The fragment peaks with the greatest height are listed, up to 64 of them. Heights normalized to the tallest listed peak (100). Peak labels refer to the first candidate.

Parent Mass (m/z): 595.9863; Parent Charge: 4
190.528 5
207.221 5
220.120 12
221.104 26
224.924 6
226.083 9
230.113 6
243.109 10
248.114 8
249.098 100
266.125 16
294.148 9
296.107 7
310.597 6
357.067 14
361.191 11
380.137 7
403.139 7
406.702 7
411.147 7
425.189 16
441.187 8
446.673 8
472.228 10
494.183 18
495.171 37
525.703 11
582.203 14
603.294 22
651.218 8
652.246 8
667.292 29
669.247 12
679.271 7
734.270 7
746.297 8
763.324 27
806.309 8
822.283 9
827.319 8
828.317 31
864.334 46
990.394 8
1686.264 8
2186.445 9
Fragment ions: 294.15 = y2 | 425.19 = y3 | 667.29 = y5 | 827.32 = y6 | 990.39 = y7 | 266.13 = b2 | 361.19 = y3-CH4SO | 603.29 = y5-CH4SO | 763.32 = y6-CH4SO | 248.11 = b2-H2O | 249.10 = b2-NH3 | 380.14 = b3-NH3 | 494.18 = b4-H2O | 495.17 = b4-NH3 | 582.20 = b5-NH3 | 230.11 = internal SAA | 243.11 = internal NQ | 403.14 = internal C[Carbamidomethyl]NQ
Candidate: QHMDSSTSAASSSNYC[Carbamidomethyl]NQMM[Oxidation]K
Assignment confidence: fair
Competing matches: QHMDSSTSAASSSNYC[Carbamidomethyl]NQM[Oxidation]MK - speculative
Protein: Ribonuclease pancreatic (RNASE1, P61823)
Residues: 37-57
Taxon: Bos taurus
Measured neutral mass: 2379.916 Da

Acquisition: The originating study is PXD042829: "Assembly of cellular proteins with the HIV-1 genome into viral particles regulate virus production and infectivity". Species: Homo sapiens. Recorded for this sample: strain: SupT1; material: virion RNA interactome capture eluate (oligo(dT) capture of purified viral particles). The protein sample was treated with trypsin for digestion. Instrument: Q Exactive. Processing: isotope clusters collapsed and converted to charge 1; other peaks left as measured.